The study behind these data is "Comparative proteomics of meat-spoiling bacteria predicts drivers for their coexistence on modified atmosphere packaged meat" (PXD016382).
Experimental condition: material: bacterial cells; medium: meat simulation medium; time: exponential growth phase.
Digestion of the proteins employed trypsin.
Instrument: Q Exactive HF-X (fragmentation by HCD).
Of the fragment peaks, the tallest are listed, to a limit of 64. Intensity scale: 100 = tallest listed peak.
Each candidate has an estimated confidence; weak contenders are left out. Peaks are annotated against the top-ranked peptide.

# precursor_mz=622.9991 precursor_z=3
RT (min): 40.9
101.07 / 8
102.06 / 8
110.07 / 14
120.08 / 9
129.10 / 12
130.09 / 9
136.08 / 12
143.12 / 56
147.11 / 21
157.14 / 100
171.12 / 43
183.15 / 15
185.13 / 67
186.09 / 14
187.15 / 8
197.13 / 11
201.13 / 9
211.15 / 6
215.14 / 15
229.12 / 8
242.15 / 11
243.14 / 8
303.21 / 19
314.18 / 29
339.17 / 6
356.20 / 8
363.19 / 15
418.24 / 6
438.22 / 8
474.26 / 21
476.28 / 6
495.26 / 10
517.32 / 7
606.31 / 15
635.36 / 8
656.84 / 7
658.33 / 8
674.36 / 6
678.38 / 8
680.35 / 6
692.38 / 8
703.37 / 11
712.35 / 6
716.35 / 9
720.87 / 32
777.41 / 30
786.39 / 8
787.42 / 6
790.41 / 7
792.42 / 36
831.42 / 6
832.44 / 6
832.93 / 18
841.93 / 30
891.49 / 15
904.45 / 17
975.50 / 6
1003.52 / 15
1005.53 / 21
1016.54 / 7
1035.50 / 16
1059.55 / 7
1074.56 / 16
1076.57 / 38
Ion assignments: y1 +K 147.11 | y3 +GV 303.21 | y4 +D 418.24 | y7 +GEV 703.37 | y8 +S 790.41 | y9 +N 904.45 | y10 +V 1003.52 | y11 +A 1074.56 | y12^2 +H 606.31 | y13^2 +T 656.84 | y15^2 +GA 720.87 | y16^2 +L 777.41 | y17^2 +E 841.93 | b2 +AL 185.13 | b3 +E 314.18 | y1-H2O 129.10 | y1-NH3 130.09 | y15-NH3^2 712.35 | y17-H2O^2 832.93 | a2 157.14 | int EV-CO 201.13 | int LE-CO 215.14 | int EV 229.12 | int LE 243.14 | immonium E 102.06 | immonium H 110.07
Plausible peptides:
* ALELGATHAVNSGEVDGVK (99%)
Precursor mass error: +14.5 ppm | Bonds covered: 13 of 18 | Protein match: Butanediol dehydrogenase (bdhA, A0A1D2L4Z9) | Protein positions: 208-226 | Organism: Brochothrix thermosphacta | Precursor neutral mass: 1865.975 Da | Residues the ladder does not order: A1-L2, G5-A6, G13-V15, G17-V18
Likely co-fragmented peptide: AVANVNTTISEK (2+), giving b2 171.12 | b3 242.15 | b4 356.20 | y3 363.19 | y4 476.28 | y6 678.38 | y7 792.42 | y8 891.49 | y9 1005.53 | y10 1076.57